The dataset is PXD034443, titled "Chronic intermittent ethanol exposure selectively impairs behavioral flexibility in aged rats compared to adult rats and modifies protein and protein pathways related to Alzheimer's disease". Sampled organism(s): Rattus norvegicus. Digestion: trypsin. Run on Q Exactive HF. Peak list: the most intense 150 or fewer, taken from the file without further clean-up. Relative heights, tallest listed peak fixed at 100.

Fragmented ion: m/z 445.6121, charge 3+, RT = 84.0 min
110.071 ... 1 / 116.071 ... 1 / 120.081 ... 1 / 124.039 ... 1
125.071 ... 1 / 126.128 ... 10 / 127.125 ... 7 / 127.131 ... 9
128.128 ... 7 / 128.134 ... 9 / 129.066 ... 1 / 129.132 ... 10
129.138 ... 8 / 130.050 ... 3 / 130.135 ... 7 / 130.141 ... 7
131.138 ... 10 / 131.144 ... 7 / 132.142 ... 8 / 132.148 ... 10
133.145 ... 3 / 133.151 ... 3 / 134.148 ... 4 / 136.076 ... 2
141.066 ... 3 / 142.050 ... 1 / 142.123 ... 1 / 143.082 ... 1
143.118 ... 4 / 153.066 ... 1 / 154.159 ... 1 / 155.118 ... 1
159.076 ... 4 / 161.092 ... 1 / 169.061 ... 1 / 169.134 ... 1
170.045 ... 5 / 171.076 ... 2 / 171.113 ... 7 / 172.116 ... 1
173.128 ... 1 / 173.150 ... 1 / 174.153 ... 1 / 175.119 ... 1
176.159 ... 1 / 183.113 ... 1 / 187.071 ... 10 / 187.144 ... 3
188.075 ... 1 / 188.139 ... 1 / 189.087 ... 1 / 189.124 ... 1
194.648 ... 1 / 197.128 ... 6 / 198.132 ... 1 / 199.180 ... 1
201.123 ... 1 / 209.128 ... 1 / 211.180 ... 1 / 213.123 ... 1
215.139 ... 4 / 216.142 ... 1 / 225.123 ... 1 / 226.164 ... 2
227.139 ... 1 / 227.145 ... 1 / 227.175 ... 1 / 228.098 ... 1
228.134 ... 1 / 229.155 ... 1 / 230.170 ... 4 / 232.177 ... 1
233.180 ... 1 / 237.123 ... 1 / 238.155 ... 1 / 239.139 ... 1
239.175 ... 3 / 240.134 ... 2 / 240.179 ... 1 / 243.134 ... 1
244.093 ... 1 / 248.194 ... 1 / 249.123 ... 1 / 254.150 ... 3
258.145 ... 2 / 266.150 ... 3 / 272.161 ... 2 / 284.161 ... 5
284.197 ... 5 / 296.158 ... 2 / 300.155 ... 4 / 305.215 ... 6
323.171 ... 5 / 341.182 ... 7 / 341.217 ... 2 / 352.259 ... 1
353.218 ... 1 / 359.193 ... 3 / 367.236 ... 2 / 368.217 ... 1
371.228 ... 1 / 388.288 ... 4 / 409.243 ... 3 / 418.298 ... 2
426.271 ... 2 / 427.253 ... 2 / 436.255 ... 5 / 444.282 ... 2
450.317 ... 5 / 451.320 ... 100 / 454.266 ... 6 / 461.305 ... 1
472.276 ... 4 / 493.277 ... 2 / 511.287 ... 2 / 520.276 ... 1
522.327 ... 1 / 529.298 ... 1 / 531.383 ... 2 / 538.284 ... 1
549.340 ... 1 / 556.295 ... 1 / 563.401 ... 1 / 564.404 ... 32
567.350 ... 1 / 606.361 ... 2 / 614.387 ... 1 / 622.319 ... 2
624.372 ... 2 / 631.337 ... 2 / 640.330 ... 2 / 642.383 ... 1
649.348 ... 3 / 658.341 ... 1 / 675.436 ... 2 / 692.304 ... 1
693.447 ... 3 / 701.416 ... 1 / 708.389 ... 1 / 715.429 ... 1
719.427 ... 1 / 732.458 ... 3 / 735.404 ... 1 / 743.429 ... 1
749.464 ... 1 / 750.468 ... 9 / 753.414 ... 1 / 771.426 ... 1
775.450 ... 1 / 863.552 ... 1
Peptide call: LGLSTLGELK[TMTpro] [almost certain, 99%]
PTMs: a TMTpro tag on K10
Precursor mass error: +0.2 ppm
Intensity explained: 75%
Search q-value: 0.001
Protein match: Tumor protein D54 (Tpd52l2, Q6PCT3)
Order not fixed by the main ion series: L1-G2
What each peak is:
126.128,reporter ion
127.125,reporter ion
127.131,reporter ion
128.128,reporter ion
128.134,reporter ion
129.132,reporter ion
129.138,reporter ion
130.135,reporter ion
130.141,reporter ion
131.138,reporter ion
131.144,reporter ion
132.142,reporter ion
132.148,reporter ion
133.145,reporter ion
133.151,reporter ion
134.148,reporter ion
143.118,a2
159.076,internal GE-CO
161.092,internal ST-CO
169.061,internal GE-H2O
171.076,internal ST-H2O
171.113,b2
172.116,b2 M+1
173.128,internal LS-CO
183.113,internal LS-H2O
187.071,internal GE
187.144,internal TL-CO
188.075,internal GE M+1
189.087,internal ST
197.128,internal TL-H2O
198.132,internal TL-H2O M+1
201.123,internal LS
215.139,internal TL
216.142,internal TL M+1
225.123,internal EL-H2O
226.164,y1^2+
240.134,internal GLS-H2O
243.134,internal EL
254.150,internal TLG-H2O
258.145,internal GLS
272.161,internal TLG
284.197,b3
300.155,internal LGE
305.215,cleaved tag
353.218,b4-H2O
359.193,internal GLST
371.228,b4
444.282,a5
451.320,y1
454.266,b5-H2O
472.276,b5
564.404,y2
567.350,b6-H2O
614.387,a7
624.372,b7-H2O
642.383,b7
675.436,y3-H2O
693.447,y3
732.458,y4-H2O
743.429,a8
750.468,y4
753.414,b8-H2O
771.426,b8
863.552,y5